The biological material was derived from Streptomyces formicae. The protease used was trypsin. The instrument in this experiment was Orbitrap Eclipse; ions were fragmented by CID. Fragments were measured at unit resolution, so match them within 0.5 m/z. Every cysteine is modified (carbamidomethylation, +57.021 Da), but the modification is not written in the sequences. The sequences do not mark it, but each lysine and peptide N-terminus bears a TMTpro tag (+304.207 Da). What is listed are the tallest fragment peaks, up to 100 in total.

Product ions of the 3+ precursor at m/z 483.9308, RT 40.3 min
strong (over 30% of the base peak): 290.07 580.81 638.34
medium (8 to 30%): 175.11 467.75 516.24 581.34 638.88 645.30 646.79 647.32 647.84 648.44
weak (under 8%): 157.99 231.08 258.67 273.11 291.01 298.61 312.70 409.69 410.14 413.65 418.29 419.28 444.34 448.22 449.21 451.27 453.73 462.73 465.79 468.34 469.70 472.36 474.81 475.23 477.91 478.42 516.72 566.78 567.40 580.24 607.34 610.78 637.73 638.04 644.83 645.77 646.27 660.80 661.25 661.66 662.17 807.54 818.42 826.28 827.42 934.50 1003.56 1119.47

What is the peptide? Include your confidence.
RYPGGVPEDR
Estimated confidence: 0.99

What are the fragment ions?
[(175.11, "y1"), (290.07, "y2"), (516.24, "y4"), (258.67, "y4^2"), (826.28, "y8"), (413.65, "y8^2"), (231.08, "b1^2"), (418.29, "b5^2"), (467.75, "b6^2"), (580.81, "b8^2"), (638.34, "b9^2"), (273.11, "y2-NH3"), (607.34, "b2-NH3"), (827.42, "y8 13C")]

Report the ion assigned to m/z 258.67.
For m/z 258.67, the assignment is y4^2: the last 4 residues (PEDR), charge 2+.